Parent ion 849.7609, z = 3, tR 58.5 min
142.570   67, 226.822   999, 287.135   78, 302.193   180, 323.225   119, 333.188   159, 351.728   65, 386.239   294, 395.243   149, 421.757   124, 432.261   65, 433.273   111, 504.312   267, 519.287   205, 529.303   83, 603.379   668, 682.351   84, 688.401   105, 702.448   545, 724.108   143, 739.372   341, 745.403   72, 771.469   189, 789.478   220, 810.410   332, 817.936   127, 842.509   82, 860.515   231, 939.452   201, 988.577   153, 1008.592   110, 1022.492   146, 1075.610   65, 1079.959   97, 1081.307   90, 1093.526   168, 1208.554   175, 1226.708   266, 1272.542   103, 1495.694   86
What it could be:
1. [TMTpro]-QAVVSAQSSLDAM[Oxidation]EAGYSVGTR [very strong, 99%]
Backbone bonds with an ion: 16 of 21; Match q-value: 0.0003; Order not shown by the fragments: S9-L10, D11-M13, G20-R22
Labelled peaks: 287.14 (int(SAQ)); 333.19 (y_3); 432.26 (y_4); 433.27 (b_1); 504.31 (b_2); 519.29 (y_5); 603.38 (b_3); 682.35 (y_6); 702.45 (b_4); 739.37 (y_7); 771.47 (b_5-H2O); 789.48 (b_5); 810.41 (y_8); 842.51 (b_6-H2O); 860.52 (b_6); 939.45 (y_9); 988.58 (b_7); 1022.49 (y_20++); 1075.61 (b_8); 1093.53 (y_11-CH4SO); 1208.55 (y_12-CH4SO); 1272.54 (y_12); 1495.69 (y_15-CH4SO)

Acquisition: Proteins were cut into peptides with trypsin. Instrument for these spectra: Orbitrap Fusion Lumos.